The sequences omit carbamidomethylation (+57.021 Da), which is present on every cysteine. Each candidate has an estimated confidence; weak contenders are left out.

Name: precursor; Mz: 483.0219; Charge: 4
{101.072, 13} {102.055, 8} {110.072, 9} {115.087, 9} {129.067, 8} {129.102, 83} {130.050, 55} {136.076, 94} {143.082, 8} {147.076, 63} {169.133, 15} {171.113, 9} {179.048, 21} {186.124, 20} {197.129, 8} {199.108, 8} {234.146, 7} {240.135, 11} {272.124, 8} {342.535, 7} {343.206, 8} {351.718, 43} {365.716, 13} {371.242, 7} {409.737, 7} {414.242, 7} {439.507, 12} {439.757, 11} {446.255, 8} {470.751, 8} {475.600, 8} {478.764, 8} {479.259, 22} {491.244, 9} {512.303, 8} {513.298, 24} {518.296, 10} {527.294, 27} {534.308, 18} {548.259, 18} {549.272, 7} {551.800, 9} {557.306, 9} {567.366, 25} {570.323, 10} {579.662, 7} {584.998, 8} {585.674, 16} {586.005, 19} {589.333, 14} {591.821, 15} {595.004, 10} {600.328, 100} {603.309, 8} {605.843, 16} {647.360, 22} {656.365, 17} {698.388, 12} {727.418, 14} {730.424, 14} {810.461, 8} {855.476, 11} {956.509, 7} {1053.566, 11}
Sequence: YGKGKPVPTQGSRKGGALQ
ID confidence: 0.90
Modified residues: none
Elemental formula: C84H141N27O25
Error: -0.4 ppm
Matched intensity: 48%
Species: Homo sapiens
Precursor neutral mass: 1928.058 Da
Order not fixed by the main ion series: G2-K5, P6-V7, T9-G11, S12-L18
Assigned peaks:
{101.072, 13}(immonium Q) {102.055, 8}(none) {110.072, 9}(none) {115.087, 9}(none) {129.067, 8}(y1-H2O) {129.102, 83}(none) {130.050, 55}(y1-NH3) {136.076, 94}(immonium Y) {143.082, 8}(none) {147.076, 63}(y1) {169.133, 15}(int(PV-CO)) {171.113, 9}(int(PT-CO)) {179.048, 21}(none) {186.124, 20}(int(GK)) {197.129, 8}(int(PV)) {199.108, 8}(int(PT)) {234.146, 7}(none) {240.135, 11}(none) {272.124, 8}(none) {342.535, 7}(none) {343.206, 8}(none) {351.718, 43}(none) {365.716, 13}(b7++) {371.242, 7}(int(GKGK)) {409.737, 7}(none) {414.242, 7}(b8++) {439.507, 12}(none) {439.757, 11}(none) {446.255, 8}(none) {470.751, 8}(none) {475.600, 8}(none) {478.764, 8}(parent-NH3++++) {479.259, 22}(none) {491.244, 9}(none) {512.303, 8}(none) {513.298, 24}(none) {518.296, 10}(none) {527.294, 27}(none) {534.308, 18}(b5) {548.259, 18}(none) {549.272, 7}(none) {551.800, 9}(y11++) {557.306, 9}(b11++) {567.366, 25}(none) {570.323, 10}(none) {579.662, 7}(none) {584.998, 8}(none) {585.674, 16}(none) {586.005, 19}(none) {589.333, 14}(y18+++) {591.821, 15}(b12-H2O++) {595.004, 10}(b18+++) {600.328, 100}(y12++) {603.309, 8}(none) {605.843, 16}(none) {647.360, 22}(none) {656.365, 17}(none) {698.388, 12}(y14++) {727.418, 14}(none) {730.424, 14}(b7) {810.461, 8}(none) {855.476, 11}(y9-H2O) {956.509, 7}(none) {1053.566, 11}(none)

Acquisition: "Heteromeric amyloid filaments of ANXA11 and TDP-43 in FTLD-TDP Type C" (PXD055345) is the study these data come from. Material from Homo sapiens was analysed. The peptides result from digestion with chymotrypsin. Fragmentation was carried out by HCD, with Q Exactive Plus as the instrument.